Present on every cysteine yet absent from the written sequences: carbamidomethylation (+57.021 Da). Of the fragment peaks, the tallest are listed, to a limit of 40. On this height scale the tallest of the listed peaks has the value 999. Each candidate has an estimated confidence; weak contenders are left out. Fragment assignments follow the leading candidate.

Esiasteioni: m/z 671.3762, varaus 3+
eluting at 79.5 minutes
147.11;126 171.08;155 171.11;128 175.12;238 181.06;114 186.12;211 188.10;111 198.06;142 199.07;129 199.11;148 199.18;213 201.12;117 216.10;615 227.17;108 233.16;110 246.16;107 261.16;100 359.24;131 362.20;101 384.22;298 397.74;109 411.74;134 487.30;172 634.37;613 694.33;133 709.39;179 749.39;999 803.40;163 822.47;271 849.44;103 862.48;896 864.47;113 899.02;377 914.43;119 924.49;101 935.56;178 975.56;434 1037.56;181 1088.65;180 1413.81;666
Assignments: y1 +R 175.12 | y2 +A 246.16 | y3 +L 359.24 | y4 +Q 487.30 | y5 +F 634.37 | y6 +D 749.39 | y7 +L 862.48 | y8 +L 975.56 | y9 +L 1088.65 | y12 +PEV 1413.81 | y16²⁺ 899.02 | b2 +TN 216.10 | b9 924.49 | b10 +L 1037.56 | b2-NH3 199.07 | a2 188.10 | int. PT-CO 171.11 | int. GK 186.12 | int. PT 199.11 | int. LL-CO 199.18 | int. LL 227.17 | int. PTGK 384.22
Best match: TNPTGKPEVLLLDFQLAR, 99%
Formula: C91H150N24O27 | Monoisotopic mass: 2011.1102 Da | Error: -1.7 ppm | Cleavages seen: 11 of 17 | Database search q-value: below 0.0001 | Source protein: CHK kinase-like domain-containing protein (100119601, A0A7M7G5C2) | Location: 277-294 | Protein's organism: Nasonia vitripennis

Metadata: Species of origin: Nasonia vitripennis. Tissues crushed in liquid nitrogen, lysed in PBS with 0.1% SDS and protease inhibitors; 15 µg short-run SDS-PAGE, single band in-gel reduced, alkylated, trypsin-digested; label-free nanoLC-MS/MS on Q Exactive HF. Protease: trypsin. The mass spectrometer was Q Exactive HF.